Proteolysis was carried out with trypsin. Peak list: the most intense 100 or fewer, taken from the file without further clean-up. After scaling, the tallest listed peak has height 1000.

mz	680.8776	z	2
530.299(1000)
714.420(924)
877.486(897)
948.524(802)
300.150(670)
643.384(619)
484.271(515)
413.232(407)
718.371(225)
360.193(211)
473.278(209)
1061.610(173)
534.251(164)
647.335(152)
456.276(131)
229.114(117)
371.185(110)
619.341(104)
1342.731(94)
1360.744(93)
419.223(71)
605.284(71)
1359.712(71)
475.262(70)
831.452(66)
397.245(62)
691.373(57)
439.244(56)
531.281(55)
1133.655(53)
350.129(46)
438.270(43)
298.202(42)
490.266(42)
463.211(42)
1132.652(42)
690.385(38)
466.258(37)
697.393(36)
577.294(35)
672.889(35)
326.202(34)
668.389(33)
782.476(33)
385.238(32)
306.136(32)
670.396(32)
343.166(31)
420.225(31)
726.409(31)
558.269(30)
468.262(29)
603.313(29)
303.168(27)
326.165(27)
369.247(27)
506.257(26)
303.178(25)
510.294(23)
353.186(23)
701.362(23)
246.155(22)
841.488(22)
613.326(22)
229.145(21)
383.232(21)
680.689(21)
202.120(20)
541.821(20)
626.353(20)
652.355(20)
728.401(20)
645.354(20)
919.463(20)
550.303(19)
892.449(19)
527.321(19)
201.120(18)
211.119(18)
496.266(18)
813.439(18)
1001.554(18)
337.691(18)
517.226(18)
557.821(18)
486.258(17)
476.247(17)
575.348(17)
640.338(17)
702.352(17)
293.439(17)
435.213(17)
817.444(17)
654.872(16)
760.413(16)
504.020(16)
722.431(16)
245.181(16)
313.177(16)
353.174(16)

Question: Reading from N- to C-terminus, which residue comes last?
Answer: Arginine, i.e. R.

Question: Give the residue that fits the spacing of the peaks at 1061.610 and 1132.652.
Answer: The step is 71.042; alanine (A) has residue mass 71.037 and matches it.

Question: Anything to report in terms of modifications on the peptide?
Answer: Negative.

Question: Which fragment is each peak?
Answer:
246.155 → y2 +AR
303.178 → y3 +G
360.193 → y4 +G
473.278 → y5 +I
530.299 → y6 +G
643.384 → y7 +L
714.420 → y8 +A
877.486 → y9 +Y
439.244 → y9^2
948.524 → y10 +A
1061.610 → y11 +L
1132.652 → y12 +A
229.114 → b2 +DI
300.150 → b3 +A
413.232 → b4 +L
484.271 → b5 +A
647.335 → b6 +Y
718.371 → b7 +A
831.452 → b8 +L
1001.554 → b10 +GI
343.166 → y4-NH3
626.353 → y7-NH3
697.393 → y8-NH3
466.258 → b5-H2O
813.439 → b8-H2O
201.120 → a2
385.238 → a4
456.276 → a5
619.341 → a6
1360.744 → p
369.247 → internal IALA
419.223 → internal ALAY
420.225 → internal ALAY+i
1133.655 → y12+i

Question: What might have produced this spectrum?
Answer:
  DIALAYALGIGGAR [confident]

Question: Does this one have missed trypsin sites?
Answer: None.

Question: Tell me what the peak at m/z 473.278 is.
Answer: m/z 473.278 = y5; the last 5 residues (IGGAR), charge 1+.

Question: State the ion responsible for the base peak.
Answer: mz=530.299; ion=y6; description=the last 6 residues (GIGGAR), charge 1+

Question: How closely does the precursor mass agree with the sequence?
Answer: By calculation the m/z is 680.8828, which means an error of -7.6 ppm.